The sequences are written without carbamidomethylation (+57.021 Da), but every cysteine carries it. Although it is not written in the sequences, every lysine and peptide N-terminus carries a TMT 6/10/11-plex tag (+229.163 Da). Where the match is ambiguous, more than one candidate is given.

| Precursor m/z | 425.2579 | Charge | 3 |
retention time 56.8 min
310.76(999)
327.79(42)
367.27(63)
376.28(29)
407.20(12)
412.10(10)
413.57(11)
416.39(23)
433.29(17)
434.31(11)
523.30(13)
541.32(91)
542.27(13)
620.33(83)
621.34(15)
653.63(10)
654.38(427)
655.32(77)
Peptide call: DPVLPM[+15.9949]K - almost certain
Calculated mass: 1272.7517 Da
Precursor mass error: +0.1 ppm
Share of listed intensity explained: 91%
Taxon: Homo sapiens
Precursor neutral mass: 1272.752 Da
Order not fixed by the main ion series: D1-V3, P5-M6
What each peak is:
310.76(999) <y3(2+)>
327.79(42) <b4(2+)>
367.27(63) <n/a>
376.28(29) <y1>
407.20(12) <n/a>
412.10(10) <n/a>
413.57(11) <n/a>
416.39(23) <n/a>
433.29(17) <n/a>
434.31(11) <n/a>
523.30(13) <n/a>
541.32(91) <b3>
542.27(13) <b3 isotope>
620.33(83) <y3>
621.34(15) <y3 isotope>
653.63(10) <n/a>
654.38(427) <b4>
655.32(77) <b4 isotope>

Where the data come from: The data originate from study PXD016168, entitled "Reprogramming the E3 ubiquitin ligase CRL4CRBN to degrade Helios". Material from Homo sapiens was analysed. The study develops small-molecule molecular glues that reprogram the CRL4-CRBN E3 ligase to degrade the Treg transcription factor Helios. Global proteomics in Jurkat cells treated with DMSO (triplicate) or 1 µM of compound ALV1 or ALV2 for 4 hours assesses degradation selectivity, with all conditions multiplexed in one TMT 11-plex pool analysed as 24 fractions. The sample: run type: fraction series; strain: Jurkat; material: cells; health: T-cell acute lymphoblastic leukemia cell line; time: 4 hours; tmt channels: vehicle (DMSO) x3, ALV1 1 µM, ALV2 1 µM; fraction: 5. Enzyme: trypsin. Setup: Orbitrap Fusion Lumos, CID. The fragment scans are low resolution (about ±0.5 m/z).